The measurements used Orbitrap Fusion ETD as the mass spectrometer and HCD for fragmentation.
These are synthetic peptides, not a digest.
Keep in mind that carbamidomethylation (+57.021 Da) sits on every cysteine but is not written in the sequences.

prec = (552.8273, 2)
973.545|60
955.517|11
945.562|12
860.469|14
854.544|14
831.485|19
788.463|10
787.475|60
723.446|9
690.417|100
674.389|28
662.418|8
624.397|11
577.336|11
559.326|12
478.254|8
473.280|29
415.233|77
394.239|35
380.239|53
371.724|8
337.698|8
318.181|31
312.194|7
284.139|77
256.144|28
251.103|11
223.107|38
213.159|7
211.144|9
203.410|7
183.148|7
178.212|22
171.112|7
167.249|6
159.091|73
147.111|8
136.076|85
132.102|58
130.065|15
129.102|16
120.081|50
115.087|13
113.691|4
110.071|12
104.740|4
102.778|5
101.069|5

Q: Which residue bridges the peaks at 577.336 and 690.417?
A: The two peaks differ by 113.081; this matches leucine or isoleucine (L/I), residue mass 113.084.

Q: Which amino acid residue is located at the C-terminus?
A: L/I (leucine or isoleucine).

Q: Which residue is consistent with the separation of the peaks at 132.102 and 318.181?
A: The difference is 186.079, which corresponds to tryptophan (W), residue mass 186.079.

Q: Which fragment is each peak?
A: y1 (132.102), immonium Y (136.076), immonium W (159.091), int LP-CO (183.148), int LP (211.144), int VL (213.159), a2 (223.107), b2 (251.103), int PW-CO (256.144), int PW (284.139), y2 (318.181), b7++ (394.239), y3 (415.233), b5-H2O (559.326), b5 (577.336), a6 (662.418), b6 (690.417), b7 (787.475), y7 (854.544), a8 (945.562), b8 (973.545)

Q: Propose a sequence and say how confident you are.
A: YSVKVLPWL (high)

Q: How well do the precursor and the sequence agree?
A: The m/z calculates to 552.8262, so the error is +1.9 ppm.